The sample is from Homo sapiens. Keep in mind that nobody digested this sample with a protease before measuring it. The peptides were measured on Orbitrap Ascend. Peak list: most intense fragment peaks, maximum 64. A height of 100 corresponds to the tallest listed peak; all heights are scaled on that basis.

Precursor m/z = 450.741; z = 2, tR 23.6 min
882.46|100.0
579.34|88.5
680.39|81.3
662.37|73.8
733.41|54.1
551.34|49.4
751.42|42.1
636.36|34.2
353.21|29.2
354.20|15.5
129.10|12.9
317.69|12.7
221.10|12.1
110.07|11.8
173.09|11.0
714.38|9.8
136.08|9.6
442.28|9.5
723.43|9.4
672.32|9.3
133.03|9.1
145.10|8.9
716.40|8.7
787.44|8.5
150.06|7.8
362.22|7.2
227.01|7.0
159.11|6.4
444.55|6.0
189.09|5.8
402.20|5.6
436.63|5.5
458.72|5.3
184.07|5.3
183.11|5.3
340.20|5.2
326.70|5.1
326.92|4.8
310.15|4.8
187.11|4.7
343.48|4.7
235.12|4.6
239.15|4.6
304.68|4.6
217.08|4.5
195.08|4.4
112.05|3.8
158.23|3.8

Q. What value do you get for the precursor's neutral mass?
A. 899.467 Da = 2 × (m/z − 1.00728).

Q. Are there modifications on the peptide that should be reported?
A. Nope.

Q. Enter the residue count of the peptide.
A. Its length is 8 residues.

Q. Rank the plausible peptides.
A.
* SVRVHTAM [0.99]

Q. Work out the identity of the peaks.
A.
- y1 +M, 150.06
- y2 +A, 221.10
- y6, 714.38
- b2 +SV, 187.11
- b4 +RV, 442.28
- b5 +H, 579.34
- b6 +T, 680.39
- b7 +A, 751.42
- b6-H2O, 662.37
- b7-H2O, 733.41
- a2, 159.11
- a5, 551.34
- a7, 723.43
- internal TA-CO, 145.10
- internal TA, 173.09
- internal HTA, 310.15
- immonium H, 110.07

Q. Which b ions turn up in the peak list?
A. b2, b4, b5, b6 and b7.

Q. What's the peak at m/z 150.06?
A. It is y1 at m/z 150.06: the last residue (M), charge 1+.

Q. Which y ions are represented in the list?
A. y1, y2 and y6.